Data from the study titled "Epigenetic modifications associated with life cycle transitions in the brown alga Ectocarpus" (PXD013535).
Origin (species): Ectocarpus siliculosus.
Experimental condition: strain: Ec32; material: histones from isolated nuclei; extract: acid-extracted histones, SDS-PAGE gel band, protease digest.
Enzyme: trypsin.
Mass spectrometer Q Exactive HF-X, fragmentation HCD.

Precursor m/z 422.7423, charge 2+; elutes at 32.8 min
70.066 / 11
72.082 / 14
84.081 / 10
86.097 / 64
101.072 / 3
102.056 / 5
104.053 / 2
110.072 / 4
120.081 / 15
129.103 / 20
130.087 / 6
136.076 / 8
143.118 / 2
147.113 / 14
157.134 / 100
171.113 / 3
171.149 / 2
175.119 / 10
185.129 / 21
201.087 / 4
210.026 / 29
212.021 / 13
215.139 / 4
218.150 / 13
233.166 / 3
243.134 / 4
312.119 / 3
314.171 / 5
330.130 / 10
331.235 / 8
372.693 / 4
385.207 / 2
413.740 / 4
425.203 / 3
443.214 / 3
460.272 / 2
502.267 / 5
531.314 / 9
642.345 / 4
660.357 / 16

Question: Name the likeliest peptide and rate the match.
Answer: AIEAELAK
Confidence: 0.95
Could also be: ALEAELAK, 0.05

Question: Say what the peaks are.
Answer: 157.134 -> a2 | 86.097 -> imm L/I | 185.129 -> b2 | 129.103 -> y1-H2O | 660.357 -> y6 | 147.113 -> y1 | 218.150 -> y2 | 330.130 -> internal EAE | 84.081 -> imm K-NH3 | 531.314 -> y5 | 331.235 -> y3 | 130.087 -> y1-NH3 | 102.056 -> imm E | 314.171 -> b3 | 642.345 -> y6-H2O | 201.087 -> internal EA | 413.740 -> p-H2O++ | 215.139 -> internal IE-CO | 243.134 -> internal IE | 312.119 -> internal EAE-H2O | 443.214 -> internal IEAE | 385.207 -> b4 | 460.272 -> y4

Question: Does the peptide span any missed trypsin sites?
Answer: Missed sites: 0.

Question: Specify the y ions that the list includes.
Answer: y1, y2, y3, y4, y5 and y6.